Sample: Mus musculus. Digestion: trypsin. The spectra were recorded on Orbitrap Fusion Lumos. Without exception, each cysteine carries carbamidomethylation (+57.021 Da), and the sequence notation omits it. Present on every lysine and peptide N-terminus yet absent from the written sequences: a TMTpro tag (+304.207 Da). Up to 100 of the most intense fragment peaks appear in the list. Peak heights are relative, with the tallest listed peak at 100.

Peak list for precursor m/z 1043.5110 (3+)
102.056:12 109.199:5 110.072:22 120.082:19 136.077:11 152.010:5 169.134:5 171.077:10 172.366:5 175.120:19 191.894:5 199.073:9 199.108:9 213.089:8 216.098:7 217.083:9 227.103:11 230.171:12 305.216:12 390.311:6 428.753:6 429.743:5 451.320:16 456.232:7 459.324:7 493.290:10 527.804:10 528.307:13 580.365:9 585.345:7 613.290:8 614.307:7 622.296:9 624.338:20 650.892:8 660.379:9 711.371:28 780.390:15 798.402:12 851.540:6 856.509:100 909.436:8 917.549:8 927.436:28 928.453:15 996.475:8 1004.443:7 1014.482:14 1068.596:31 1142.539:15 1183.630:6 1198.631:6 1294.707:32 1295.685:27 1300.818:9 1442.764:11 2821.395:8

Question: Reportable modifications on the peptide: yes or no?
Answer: No.

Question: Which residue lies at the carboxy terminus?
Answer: Arginine, i.e. R.

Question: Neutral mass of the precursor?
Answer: Take the m/z, subtract 1.00728, multiply what remains by 3, and you get 3127.511 Da.

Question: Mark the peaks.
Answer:
175.120 → y1 +R
660.379 → y5
856.509 → y7 +PV
428.753 → y7(2+)
1068.596 → y9 +PD
1294.707 → y11 +PE
493.290 → b2 +ST
624.338 → b3 +M
711.371 → b4 +S
798.402 → b5 +S
927.436 → b6 +E
1014.482 → b7 +S
1142.539 → b8 +Q
780.390 → b5-18
909.436 → b6-18
996.475 → b7-18
199.073 → int(SE-18)
199.108 → int(PE-28)
213.089 → int(PD)
216.098 → int(SQ)
217.083 → int(SE)
227.103 → int(PE)
456.232 → int(PVMQ)
102.056 → E immonium
120.082 → F immonium
305.216 → cleaved tag

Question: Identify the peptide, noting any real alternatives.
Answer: STMSSESQTSELDFPEPDPVMQLLR, 99%

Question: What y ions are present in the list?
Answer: y1, y5, y7, y9 and y11.

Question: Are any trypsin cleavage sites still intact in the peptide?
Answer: Missed cleavages: none.

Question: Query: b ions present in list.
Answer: b2, b3, b4, b5, b6, b7 and b8.

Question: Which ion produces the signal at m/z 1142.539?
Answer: The signal at m/z 1142.539 is annotated b8: the first 8 residues (STMSSESQ), charge 1+.